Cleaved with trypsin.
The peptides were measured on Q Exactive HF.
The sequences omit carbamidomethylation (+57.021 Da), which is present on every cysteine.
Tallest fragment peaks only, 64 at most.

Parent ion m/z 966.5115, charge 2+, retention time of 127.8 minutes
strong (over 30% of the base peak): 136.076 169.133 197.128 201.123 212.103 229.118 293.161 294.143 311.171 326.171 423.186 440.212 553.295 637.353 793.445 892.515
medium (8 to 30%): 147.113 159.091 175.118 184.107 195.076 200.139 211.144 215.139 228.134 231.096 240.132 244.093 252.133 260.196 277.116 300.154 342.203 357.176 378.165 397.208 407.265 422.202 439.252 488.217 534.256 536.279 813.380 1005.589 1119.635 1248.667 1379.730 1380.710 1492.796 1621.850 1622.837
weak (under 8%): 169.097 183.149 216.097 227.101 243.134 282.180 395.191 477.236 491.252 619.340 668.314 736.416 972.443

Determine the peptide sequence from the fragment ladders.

With m/z 966.5115 and charge 2+, the precursor has a neutral mass of 1931.008 Da.

From a start of water plus a proton (19.018), the y ions read from the C-terminal end:
y1 147.113: +128.095 = K
y2 260.196: +113.083 = L/I
y3 407.265: +147.069 = F
y5 637.353: +230.088 = possibly E + T (order not shown)
y6 736.416: +99.063 = V
y7 793.445: +57.029 = G
y8 892.515: +99.070 = V
y9 1005.589: +113.074 = L/I
y10 1119.635: +114.046 = N
y11 1248.667: +129.032 = E
y13 1492.796: +244.129 = possibly F + P, or L/I + M (order not shown)
y14 1621.850: +129.054 = E
From the final y ion to the whole peptide (MH+): 310.17 = a gap, left open

b series, N-terminal end first, starting from the mass of a proton (1.007):
b2 212.103: +211.096 = possibly N + P (order not shown)
b3 311.171: +99.068 = V
b4 440.212: +129.041 = E
b5 553.295: +113.083 = L/I
b7 813.380: +260.085 = possibly E + M (order not shown)

Across the two ladders, b 553.295 to the complement of y 1248.667: 131.06 = M

What the steps support is {211.096}VELMENLVGV{230.088}FLK; they leave the rest open. Each L may be isoleucine.

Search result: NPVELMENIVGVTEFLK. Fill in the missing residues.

NP weighs 211.096, for the gap of 211.096.
TE weighs 230.090, for the gap of 230.088.
Total: 1931.007 Da calculated, 1931.008 Da from the precursor.

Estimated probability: 99%
Interpreted peaks: y1+ (147.113); y2+ (260.196); y3+ (407.265); y5+ (637.353); y6+ (736.416); y7+ (793.445); y8+ (892.515); y9+ (1005.589); y10+ (1119.635); y11+ (1248.667); y12+ (1379.730); y13+ (1492.796); y14+ (1621.850); b2+ (212.103); b3+ (311.171); b4+ (440.212); b5+ (553.295); b7+ (813.380); y5-H2O+ (619.340); b2-NH3+ (195.076); b3-H2O+ (293.161); b3-NH3+ (294.143); b4-H2O+ (422.202); b4-NH3+ (423.186); b5-NH3+ (536.279); a2+ (184.107); internal PV-CO (169.133); internal PV (197.128); internal NI-CO (200.139); internal VT (201.123); internal EL-CO (215.139); internal EN-CO (216.097); internal NI (228.134); internal VE (229.118); internal TE (231.096); internal EL (243.134); internal EN (244.093); internal EF (277.116); internal PVE (326.171); internal VEL (342.203); internal ENI (357.176); internal TEF (378.165); internal PVEL (439.252); internal VTEF (477.236); internal LMEN (488.217); internal TEFL (491.252)